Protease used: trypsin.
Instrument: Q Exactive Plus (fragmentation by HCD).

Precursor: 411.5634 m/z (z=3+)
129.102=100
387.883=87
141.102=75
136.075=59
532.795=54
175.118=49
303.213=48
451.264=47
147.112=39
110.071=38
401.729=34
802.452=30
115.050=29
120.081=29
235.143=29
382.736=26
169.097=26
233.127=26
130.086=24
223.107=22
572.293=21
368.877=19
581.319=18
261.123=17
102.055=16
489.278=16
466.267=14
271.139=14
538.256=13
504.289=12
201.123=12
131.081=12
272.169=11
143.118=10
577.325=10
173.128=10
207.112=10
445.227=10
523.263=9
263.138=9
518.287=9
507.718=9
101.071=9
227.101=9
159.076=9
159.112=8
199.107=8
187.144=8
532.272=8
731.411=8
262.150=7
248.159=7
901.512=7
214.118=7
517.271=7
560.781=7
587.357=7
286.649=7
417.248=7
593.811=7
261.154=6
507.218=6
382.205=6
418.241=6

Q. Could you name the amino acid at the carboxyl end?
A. Arginine [R].

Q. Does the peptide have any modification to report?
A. Yes. Modification entry: a diglycine remnant of ubiquitin on K6.

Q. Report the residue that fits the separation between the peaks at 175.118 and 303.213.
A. Gap 128.095: lysine (K), residue mass 128.095.

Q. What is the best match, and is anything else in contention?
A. APYVAK[GG]ADKR [99%]

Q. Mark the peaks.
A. 175.118 = y1; 303.213 = y2; 418.241 = y3; 489.278 = y4; 731.411 = y5; 802.452 = y6; 401.729 = y6^2; 901.512 = y7; 451.264 = y7^2; 532.795 = y8^2; 581.319 = y9^2; 387.883 = y9^3; 169.097 = b2; 141.102 = a2; 136.075 = immonium Y